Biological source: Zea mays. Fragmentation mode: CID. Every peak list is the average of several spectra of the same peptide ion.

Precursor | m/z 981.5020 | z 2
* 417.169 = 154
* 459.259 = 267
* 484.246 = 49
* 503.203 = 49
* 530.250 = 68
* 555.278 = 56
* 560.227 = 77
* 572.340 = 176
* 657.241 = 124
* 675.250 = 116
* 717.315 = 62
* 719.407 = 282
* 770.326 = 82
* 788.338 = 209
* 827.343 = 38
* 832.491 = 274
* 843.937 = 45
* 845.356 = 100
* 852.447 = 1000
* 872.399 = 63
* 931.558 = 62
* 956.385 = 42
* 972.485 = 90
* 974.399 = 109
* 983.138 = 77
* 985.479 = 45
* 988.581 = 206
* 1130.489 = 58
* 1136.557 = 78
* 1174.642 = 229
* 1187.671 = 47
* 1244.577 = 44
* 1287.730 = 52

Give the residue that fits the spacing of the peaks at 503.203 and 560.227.
The interval measures 57.024 and matches glycine (G), residue mass 57.021.

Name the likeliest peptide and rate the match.
EEPFGDLGEGVLFIGNLR
Assignment confidence: 99%

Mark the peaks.
- y(16)(2+), 852.447
- y(6), 719.407
- y(7), 832.491
- y(4), 459.259
- y(11), 1174.642
- b(7), 788.338
- y(9), 988.581
- y(5), 572.340
- internal PFGD, 417.169
- b(6)-H2O, 657.241
- b(6), 675.250
- b(9), 974.399
- b(8), 845.356
- p-H2O(2+), 972.485
- b(7)-H2O, 770.326
- b(5), 560.227
- internal PFGDL, 530.250
- y(8), 931.558
- b(11), 1130.489
- y(12), 1287.730
- b(4), 503.203
- y(16)-NH3(2+), 843.937
- b(9)-H2O, 956.385
- b(8)-H2O, 827.343

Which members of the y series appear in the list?
y4, y5, y6, y7, y8, y9, y11, y12 and y16.

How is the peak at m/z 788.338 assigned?
That's b(7) at m/z 788.338, in other words the first 7 residues (EEPFGDL), charge 1+.

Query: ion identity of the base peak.
What appears at m/z 852.447 is y(16)(2+), namely the last 16 residues (PFGDLGEGVLFIGNLR), charge 2+.